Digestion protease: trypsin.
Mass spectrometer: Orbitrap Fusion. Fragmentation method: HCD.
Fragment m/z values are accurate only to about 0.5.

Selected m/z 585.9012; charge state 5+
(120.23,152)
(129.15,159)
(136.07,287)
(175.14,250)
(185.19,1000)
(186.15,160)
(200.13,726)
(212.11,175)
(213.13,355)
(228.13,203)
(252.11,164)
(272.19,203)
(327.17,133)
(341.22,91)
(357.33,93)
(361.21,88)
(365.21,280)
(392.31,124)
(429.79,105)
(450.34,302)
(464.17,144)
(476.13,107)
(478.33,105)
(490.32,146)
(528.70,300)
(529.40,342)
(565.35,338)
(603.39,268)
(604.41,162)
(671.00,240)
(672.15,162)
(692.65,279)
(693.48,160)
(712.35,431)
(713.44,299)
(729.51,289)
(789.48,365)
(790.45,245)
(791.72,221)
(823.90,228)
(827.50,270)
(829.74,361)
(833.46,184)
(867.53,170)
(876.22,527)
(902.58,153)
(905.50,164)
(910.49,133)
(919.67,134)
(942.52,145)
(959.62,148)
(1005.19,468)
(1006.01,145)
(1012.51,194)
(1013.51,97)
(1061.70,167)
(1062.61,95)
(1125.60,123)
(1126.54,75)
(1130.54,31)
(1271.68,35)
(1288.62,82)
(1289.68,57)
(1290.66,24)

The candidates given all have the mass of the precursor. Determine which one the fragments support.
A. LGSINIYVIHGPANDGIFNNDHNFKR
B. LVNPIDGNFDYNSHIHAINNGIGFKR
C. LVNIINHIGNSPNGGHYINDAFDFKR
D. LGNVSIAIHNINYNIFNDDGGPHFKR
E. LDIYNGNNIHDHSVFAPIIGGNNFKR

It is C, LVNIINHIGNSPNGGHYINDAFDFKR.

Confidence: confident
Assigned peaks: 120.23: Imm-F | 136.07: Imm-Y | 175.14: y1 | 185.19: a2 | 213.13: b2 | 327.17: b3 | 392.31: y6²⁺ | 450.34: y3 | 565.35: y4 | 712.35: y5 | 827.50: y14²⁺ | 829.74: y22³⁺ | 876.22: y15²⁺ | 910.49: y16-H2O²⁺ | 919.67: y16²⁺ | 1005.19: y18²⁺ | 1012.51: y8 | 1013.51: y8 13C | 1061.70: y19²⁺ | 1125.60: y9 | 1126.54: y9 13C | 1271.68: y10-NH3 | 1288.62: y10 | 1289.68: y10 13C